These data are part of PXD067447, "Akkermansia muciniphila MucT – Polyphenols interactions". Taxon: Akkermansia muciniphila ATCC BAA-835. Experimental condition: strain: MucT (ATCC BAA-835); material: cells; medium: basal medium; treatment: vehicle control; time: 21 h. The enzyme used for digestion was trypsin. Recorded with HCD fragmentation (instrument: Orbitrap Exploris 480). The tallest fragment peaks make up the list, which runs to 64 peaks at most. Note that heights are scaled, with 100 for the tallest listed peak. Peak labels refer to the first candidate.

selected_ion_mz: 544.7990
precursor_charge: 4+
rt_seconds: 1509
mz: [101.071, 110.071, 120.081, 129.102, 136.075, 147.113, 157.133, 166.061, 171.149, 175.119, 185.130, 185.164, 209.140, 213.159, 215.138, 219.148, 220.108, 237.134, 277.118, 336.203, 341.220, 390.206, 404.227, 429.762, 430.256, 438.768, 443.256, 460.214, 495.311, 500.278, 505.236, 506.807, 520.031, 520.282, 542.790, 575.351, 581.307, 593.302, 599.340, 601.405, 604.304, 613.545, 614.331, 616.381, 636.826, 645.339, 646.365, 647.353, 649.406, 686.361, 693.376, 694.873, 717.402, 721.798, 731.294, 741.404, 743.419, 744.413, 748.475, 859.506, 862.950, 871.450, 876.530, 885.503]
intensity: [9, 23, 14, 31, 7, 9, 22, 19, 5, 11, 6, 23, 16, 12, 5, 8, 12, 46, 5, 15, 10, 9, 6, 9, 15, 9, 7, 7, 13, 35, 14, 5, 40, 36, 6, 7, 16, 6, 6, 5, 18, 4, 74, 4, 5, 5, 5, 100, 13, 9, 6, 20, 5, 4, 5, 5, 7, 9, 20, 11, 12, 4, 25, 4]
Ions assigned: y1 +R 175.119, y5 646.365, y6 +P 743.419, y8(2+) +RI 506.807, y13(3+) 500.278, y16(2+) +GAD 871.450, y16(3+) 581.307, y17(3+) +V 614.331, y18(3+) +V 647.353, y19(4+) +H 520.031, b2 +VH 237.134, b3 +V 336.203, y13-NH3(2+) 741.404, y16-NH3(2+) 862.950, a2 209.140, int IT 215.138, Imm-H 110.071, y19(4+) iso1 520.282
Possible peptides:
1. VHVVGADGTGRDRIPAWITR (probable, 90%)
Mods: none | Molecular formula: C95H154N32O27 | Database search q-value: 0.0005 | Source protein: 1,4-alpha-glucan branching enzyme (Amuc_1751, B2UML3) | Location: 118-137
Probably co-isolated: VLQVFKLNK [z=2] - y1 147.113, b2 213.159, b3 341.220, y5 649.406, y6 748.475, y7 876.530